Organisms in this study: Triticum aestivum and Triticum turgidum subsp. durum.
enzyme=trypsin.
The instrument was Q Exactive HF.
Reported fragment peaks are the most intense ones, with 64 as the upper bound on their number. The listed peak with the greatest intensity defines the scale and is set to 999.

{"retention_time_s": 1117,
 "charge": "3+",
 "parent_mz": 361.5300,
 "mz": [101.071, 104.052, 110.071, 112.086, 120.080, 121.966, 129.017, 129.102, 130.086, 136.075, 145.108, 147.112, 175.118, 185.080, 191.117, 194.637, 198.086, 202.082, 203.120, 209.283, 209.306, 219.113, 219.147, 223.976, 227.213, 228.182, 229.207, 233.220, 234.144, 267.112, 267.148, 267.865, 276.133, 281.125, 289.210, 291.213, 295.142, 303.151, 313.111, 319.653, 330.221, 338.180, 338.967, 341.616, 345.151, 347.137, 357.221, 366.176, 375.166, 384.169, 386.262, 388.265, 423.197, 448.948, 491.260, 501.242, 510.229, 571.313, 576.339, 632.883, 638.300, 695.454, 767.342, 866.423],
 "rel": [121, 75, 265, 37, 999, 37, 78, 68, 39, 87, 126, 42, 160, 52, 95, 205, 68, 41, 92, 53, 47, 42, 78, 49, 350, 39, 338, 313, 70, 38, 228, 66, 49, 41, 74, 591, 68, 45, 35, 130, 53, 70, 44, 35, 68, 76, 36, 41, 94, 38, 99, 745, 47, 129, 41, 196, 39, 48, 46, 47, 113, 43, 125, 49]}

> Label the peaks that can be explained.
{"Q immonium": 101.071, "F immonium": 120.080, "whole tag": 145.108, "y2++": 194.637, "a2+": 267.148, "y1+": 291.213, "b2+": 295.142, "y2+": 388.265, "b3+": 423.197, "b4+": 510.229}

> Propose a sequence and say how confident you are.
FFQSNAPK[+144.1021]
Reliability: 0.95

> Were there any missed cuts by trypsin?
Missed sites: 0.

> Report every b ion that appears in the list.
b2, b3 and b4.

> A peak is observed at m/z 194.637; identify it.
The identity of the m/z 194.637 peak is y2++: the last 2 residues (PK), charge 2+.